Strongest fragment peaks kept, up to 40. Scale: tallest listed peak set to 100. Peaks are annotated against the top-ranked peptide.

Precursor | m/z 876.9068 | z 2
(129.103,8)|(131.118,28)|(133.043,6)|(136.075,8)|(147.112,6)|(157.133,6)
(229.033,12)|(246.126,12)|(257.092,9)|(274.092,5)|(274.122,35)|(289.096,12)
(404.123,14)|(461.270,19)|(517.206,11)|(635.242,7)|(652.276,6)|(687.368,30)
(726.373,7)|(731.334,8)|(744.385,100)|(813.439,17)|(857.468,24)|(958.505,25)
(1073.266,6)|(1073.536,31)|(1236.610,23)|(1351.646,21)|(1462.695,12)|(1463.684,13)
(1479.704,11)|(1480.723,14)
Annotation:
y1 +K	147.112
y5	461.270
y7 +PE	687.368
y8 +G	744.385
y9 +I	857.468
y10 +T	958.505
y11 +D	1073.536
y12 +Y	1236.610
y13 +D	1351.646
y14 +Q	1479.704
b2 +LC(cam)	274.122
b4 +QD	517.206
y1-H2O	129.103
y8-H2O	726.373
y14-NH3	1462.695
y14-H2O++	731.334
a2	246.126
int C(cam)Q	289.096
int C(cam)QD	404.123
imm(C(cam))	133.043
imm(Y)	136.075
Candidates:
1. LC(cam)QDYDTIGPEGGSLK (0.99)
Elemental formula: C74H117N19O28S
Calculated monoisotopic mass: 1751.8036 Da
Precursor error: -2.6 ppm
Cleavages seen: 10 of 15
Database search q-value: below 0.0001
Source protein: Ankyrin-1 (ANK1, P16157)
Residues: 1069-1084
Order not fixed by the main ion series: L1-C2, P10-E11, G12-L15

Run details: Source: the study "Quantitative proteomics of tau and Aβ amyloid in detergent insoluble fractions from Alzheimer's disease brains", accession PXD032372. The sample derives from Homo sapiens. Recorded for this sample: material: frontal cortex; clinical group: Alzheimer's disease. Enzyme: trypsin. Instrument = Orbitrap Eclipse; fragmentation = HCD.